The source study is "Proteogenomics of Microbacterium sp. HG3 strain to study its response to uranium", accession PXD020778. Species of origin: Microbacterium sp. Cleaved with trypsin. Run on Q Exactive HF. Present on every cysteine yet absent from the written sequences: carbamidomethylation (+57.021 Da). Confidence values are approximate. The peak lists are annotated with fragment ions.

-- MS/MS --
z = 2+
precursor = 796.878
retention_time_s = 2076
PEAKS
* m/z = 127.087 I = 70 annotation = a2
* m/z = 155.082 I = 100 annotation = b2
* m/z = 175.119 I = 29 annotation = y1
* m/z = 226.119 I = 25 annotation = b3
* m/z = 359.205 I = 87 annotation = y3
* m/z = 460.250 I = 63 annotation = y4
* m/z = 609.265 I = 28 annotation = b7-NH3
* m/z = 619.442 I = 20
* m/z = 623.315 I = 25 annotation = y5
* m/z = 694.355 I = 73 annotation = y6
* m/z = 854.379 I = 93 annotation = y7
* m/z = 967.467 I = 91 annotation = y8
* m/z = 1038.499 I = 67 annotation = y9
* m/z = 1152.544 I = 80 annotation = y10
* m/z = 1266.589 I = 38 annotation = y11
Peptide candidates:
1. GPATNNALCAYTPSR, 99%
Modified residues: only the fixed ones
Share of listed intensity explained: 98%
Bond coverage: 12 of 14
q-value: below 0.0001
Observed mass: 1591.741 Da
Residues whose order the peaks leave open: G1-P2, P13-S14